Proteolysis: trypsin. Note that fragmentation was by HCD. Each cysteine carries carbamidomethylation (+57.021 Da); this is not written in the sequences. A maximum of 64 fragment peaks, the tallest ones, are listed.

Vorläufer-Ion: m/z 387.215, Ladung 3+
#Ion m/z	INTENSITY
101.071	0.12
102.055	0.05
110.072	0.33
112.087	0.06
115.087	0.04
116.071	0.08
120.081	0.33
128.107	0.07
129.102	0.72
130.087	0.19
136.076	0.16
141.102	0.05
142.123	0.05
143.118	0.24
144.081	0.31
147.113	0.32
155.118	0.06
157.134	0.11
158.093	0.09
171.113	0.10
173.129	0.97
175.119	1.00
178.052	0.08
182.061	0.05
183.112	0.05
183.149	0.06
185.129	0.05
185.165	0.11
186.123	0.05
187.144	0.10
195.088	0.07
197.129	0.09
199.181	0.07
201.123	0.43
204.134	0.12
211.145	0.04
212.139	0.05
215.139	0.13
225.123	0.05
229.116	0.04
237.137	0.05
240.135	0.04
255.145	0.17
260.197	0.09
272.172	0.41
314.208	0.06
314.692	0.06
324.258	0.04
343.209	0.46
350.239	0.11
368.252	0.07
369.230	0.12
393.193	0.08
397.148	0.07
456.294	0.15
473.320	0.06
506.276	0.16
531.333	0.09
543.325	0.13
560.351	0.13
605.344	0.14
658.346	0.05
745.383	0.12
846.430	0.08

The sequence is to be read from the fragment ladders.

Precursor m/z 387.215 at 3+ works out to 1158.623 Da neutral mass.

y ions: C-terminus first, starting mass water plus a proton (19.018):
y1 175.119: +156.101 = R
y2 272.172: +97.053 = P
y3 343.209: +71.037 = A
y4 456.294: +113.085 = L/I
y5 543.325: +87.031 = S
y6 658.346: +115.021 = D
y7 745.383: +87.037 = S
y8 846.430: +101.047 = T
Spacing between the final y ion and MH+: 313.20 = a gap, left open

In the b series, reading runs from the N-terminus and begins at a proton (1.007):
b2 201.123: +200.116 = a gap consistent with L/I + S, or T + V
b3 314.208: +113.085 = L/I

Reading, N- to C-terminus: [200.116 Da]LTSDSLAPR (unresolved stretches are given as masses). Any L could be I.

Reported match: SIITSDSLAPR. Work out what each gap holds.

The gap of 200.116 is SI, calculated 200.116.
Whole peptide: calculated 1158.624 Da, measured 1158.623.

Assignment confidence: very high
Peaks accounted for: 175.119 y1, 173.129 a2, 343.209 y3, 201.123 b2, 272.172 y2, 255.145 y2-NH3, 456.294 y4, 543.325 y5, 215.139 int(IT), 745.383 y7, 157.134 int(LA-CO), 187.144 int(IT-CO), 158.093 y1-NH3, 197.129 int(IT-H2O), 846.430 y8, 314.208 b3, 112.087 immonium R-NH3, 185.129 int(LA), 658.346 y6, 183.112 b2-H2O